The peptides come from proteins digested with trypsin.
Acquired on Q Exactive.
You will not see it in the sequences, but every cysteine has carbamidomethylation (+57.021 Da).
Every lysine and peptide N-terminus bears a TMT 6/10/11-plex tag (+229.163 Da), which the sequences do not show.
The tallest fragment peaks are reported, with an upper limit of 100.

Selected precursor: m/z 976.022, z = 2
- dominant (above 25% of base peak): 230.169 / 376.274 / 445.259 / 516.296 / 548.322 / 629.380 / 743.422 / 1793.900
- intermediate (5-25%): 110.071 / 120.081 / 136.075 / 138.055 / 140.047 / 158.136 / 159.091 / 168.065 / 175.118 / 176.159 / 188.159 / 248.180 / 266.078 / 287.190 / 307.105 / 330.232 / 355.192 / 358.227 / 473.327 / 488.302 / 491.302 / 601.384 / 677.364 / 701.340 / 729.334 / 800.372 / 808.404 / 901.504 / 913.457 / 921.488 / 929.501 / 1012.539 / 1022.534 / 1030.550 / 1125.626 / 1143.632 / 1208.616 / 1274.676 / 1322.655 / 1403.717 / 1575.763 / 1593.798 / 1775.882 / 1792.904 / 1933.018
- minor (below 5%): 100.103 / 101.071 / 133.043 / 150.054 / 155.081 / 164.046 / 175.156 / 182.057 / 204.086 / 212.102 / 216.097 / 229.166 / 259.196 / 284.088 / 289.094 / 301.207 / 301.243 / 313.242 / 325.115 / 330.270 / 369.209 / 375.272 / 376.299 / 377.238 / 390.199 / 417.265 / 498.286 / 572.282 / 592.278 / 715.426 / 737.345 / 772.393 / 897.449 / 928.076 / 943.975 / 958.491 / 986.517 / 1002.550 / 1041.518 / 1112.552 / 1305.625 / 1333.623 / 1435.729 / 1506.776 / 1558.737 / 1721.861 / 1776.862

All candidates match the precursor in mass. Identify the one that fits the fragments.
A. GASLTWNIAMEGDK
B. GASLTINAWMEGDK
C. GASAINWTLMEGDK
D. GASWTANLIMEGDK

C

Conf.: 0.99
What each peak is: cleaved tag (230.169), y1 (376.274), b4 (516.296), b6 (743.422), y3 (548.322), b3 (445.259), b5 (629.380), y7 (1022.534), y5 (808.404), y9 (1322.655), b8 (1030.550), y6 (921.488), b9 (1143.632), b7 (929.501), b2 (358.227), y4 (677.364), y8 (1208.616), a7 (901.504), b13 (1575.763), a4 (488.302), a2 (330.232), b11 (1403.717), y2 (491.302), b1 (287.190), a5 (601.384), b10 (1274.676), y12 (1593.798), imm W (159.091), b9-H2O (1125.626), b8-H2O (1012.539), y10 (1435.729), b4-H2O (498.286), a3 (417.265), a8 (1002.550), a6 (715.426), y11 (1506.776), b13-NH3 (1558.737), a1 (259.196), y9-NH3 (1305.625)